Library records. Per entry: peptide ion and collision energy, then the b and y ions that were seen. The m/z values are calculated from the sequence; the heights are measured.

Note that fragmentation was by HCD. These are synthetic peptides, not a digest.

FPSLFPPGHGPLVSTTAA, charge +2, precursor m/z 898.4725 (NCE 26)
BEGIN PEAKS
161.09	3 (y2)
245.13	6 (b2)
262.14	6 (y3)
332.16	9 (b3)
363.19	4 (y4)
445.24	30 (b4)
450.22	9 (y5)
477.26	3 (y10++)
549.29	7 (y6)
592.31	62 (b5)
602.82	7 (y13++)
624.33	7 (b12++)
673.87	18 (b13++)
676.35	5 (y14++)
689.37	5 (b6)
717.38	10 (b14++)
759.42	9 (y8)
767.91	9 (b15++)
816.45	6 (y9)
818.43	20 (b16++)
824.94	12 (y17++)
853.95	31 (b17++)
953.51	3 (y10)
980.50	7 (b9)
1010.53	3 (y11)
1037.52	4 (b10)
1107.58	9 (y12)
1204.63	100 (y13)
1247.66	6 (b12)
1346.73	15 (b13)
1351.70	18 (y14)
1433.76	4 (b14)
1534.81	2 (b15)
1551.82	5 (y16)
END PEAKS

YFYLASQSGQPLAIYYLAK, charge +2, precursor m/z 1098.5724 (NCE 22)
BEGIN PEAKS
218.15	8 (y2)
311.14	13 (b2)
331.23	22 (y3)
474.20	37 (b3)
494.30	12 (y4)
587.29	13 (b4)
657.36	45 (y5)
658.32	34 (b5)
770.44	13 (y6)
873.41	25 (b7)
960.45	27 (b8)
1051.62	100 (y9)
1145.53	55 (b10)
1179.68	12 (y10)
1236.70	42 (y11)
1323.73	52 (y12)
1426.70	11 (b13)
1451.79	26 (y13)
1538.82	42 (y14)
1539.78	49 (b14)
1609.86	26 (y15)
END PEAKS

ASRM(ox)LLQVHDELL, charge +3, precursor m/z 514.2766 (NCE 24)
BEGIN PEAKS
132.10	36 (y1)
245.19	3 (y2)
288.15	1 (b5++)
344.69	3 (b6++)
458.26	2 (b8++)
526.79	6 (b9++)
575.30	4 (b5)
584.30	9 (b10++)
626.31	1 (y5)
648.82	100 (b11++)
688.38	3 (b6)
691.88	14 (y11++)
705.36	92 (b12++)
725.38	2 (y6)
853.44	3 (y7)
915.51	3 (b8)
END PEAKS

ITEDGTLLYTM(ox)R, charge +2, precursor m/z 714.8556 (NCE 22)
BEGIN PEAKS
175.12	6 (y1)
215.14	48 (b2)
322.15	9 (y2)
344.18	5 (b3)
423.20	47 (y3)
459.21	22 (b4)
516.23	7 (b5)
586.27	100 (y4)
607.79	32 (y10++)
617.28	16 (b6)
658.31	33 (y11++)
699.35	83 (y5)
730.36	24 (b7)
812.43	44 (y6)
843.45	14 (b8)
913.48	14 (y7)
970.50	29 (y8)
1006.51	6 (b9)
1085.53	30 (y9)
1107.56	1 (b10)
1214.57	38 (y10)
1315.62	9 (y11)
END PEAKS

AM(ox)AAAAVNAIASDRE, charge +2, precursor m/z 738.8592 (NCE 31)
BEGIN PEAKS
148.06	2 (y1)
219.08	84 (b2)
290.12	100 (b3)
304.16	20 (y2)
361.15	61 (b4)
419.19	6 (y3)
432.19	43 (b5)
503.23	30 (b6)
506.22	23 (y4)
577.26	53 (y5)
602.30	13 (b7)
690.34	29 (y6)
703.34	2 (y14++)
716.34	3 (b8)
761.38	25 (y7)
787.38	7 (b9)
875.42	86 (y8)
900.46	4 (b10)
971.50	1 (b11)
974.49	67 (y9)
1045.53	79 (y10)
1116.56	81 (y11)
1187.60	35 (y12)
1258.64	54 (y13)
END PEAKS

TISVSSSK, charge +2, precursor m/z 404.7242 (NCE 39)
BEGIN PEAKS
147.11	100 (y1)
215.14	19 (b2)
234.14	67 (y2)
321.18	41 (y3)
408.21	74 (y4)
507.28	11 (y5)
594.31	52 (y6)
END PEAKS

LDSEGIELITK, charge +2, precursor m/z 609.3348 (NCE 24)
BEGIN PEAKS
147.11	6 (y1)
229.12	44 (b2)
248.16	14 (y2)
316.15	12 (b3)
361.24	6 (y3)
445.19	20 (b4)
474.33	6 (y4)
495.28	13 (y9++)
502.21	3 (b5)
552.79	2 (y10++)
603.37	30 (y5)
615.30	7 (b6)
716.46	11 (y6)
744.34	2 (b7)
773.48	100 (y7)
857.43	3 (b8)
902.52	17 (y8)
970.51	2 (b9)
989.55	56 (y9)
1104.58	29 (y10)
END PEAKS